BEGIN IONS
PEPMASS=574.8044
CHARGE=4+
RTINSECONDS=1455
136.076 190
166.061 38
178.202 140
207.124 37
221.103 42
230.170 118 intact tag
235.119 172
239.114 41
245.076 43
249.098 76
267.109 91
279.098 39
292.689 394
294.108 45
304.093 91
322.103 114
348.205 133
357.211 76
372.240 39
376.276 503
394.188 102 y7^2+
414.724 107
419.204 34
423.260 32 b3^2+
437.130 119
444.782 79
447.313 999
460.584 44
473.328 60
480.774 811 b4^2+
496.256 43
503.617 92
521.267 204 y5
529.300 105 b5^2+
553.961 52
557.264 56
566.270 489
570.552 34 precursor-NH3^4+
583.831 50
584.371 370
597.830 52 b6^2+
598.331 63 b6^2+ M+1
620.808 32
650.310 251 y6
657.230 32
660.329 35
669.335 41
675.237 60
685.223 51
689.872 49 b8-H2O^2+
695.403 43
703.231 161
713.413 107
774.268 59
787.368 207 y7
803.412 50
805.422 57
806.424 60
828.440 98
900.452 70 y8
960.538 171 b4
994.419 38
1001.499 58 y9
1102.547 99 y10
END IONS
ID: [+229.1629]-K[+229.1629]EEDPHTTLHETASSR
Assignment confidence: 99%
Runners-up: n/a
PTMs: a TMT 6/10/11-plex tag on the N-terminus and a TMT 6/10/11-plex tag on K1
Elemental formula: C91[13C]8H160N26[15N]2O34
Mass error: +1.0 ppm
Intensity explained: 29%
Neutral mass: 2295.188 Da

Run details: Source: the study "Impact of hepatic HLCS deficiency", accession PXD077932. Sample from Mus musculus. Conditions of this sample: run type: fraction series; material: liver; genotype: Hlcs floxed; time: 24 h fasted; tmt mix: eGFP-injected control and iCre-injected Hlcs liver knockout; fraction: 19. Cleavage enzyme: trypsin. Mass spectrometer Orbitrap Fusion Lumos, fragmentation HCD.